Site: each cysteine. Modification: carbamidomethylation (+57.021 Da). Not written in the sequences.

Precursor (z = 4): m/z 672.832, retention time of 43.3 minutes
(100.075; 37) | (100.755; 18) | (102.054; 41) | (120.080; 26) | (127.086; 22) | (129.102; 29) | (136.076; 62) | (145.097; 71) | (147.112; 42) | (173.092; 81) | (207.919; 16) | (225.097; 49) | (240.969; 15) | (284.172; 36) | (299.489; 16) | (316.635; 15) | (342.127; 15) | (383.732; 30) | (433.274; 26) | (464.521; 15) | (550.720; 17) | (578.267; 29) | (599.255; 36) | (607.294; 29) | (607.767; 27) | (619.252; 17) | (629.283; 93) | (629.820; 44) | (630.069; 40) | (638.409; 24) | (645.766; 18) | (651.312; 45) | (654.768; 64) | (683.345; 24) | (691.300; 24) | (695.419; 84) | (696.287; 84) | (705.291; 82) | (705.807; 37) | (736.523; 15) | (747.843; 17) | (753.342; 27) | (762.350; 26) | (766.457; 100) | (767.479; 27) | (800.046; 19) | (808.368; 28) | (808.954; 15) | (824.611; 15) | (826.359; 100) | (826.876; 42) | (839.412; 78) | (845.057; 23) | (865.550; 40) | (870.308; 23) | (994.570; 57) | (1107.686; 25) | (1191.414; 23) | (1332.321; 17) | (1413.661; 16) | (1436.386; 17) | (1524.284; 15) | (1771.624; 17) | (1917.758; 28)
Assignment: ATPEDNGRSFSCSATLEVAGQLIHK (confidence 0.90)
PTMs: only the fixed ones | Calculated mass: 2687.2973 Da | Share of listed intensity explained: 37% | Backbone bonds with an ion: 7 of 24 | Protein match: Intercellular adhesion molecule 1 (ICAM1, P05362) | Residues: 360-384 | Species: Homo sapiens
Ions assigned:
* 147.112 = y1 +K
* 284.172 = y2 +H
* 695.419 = y6
* 766.457 = y7 +A
* 383.732 = y7++
* 994.570 = y9 +EV
* 839.412 = y23+++
* 173.092 = b2 +AT
* 705.291 = b13++
* 129.102 = y1-H2O
* 696.287 = b13-H2O++
* 145.097 = a2
* 102.054 = immonium E
* 120.080 = immonium F

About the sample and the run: Taxon: Homo sapiens. Enzymatic digestion was performed using trypsin. Ion dissociation was performed by HCD.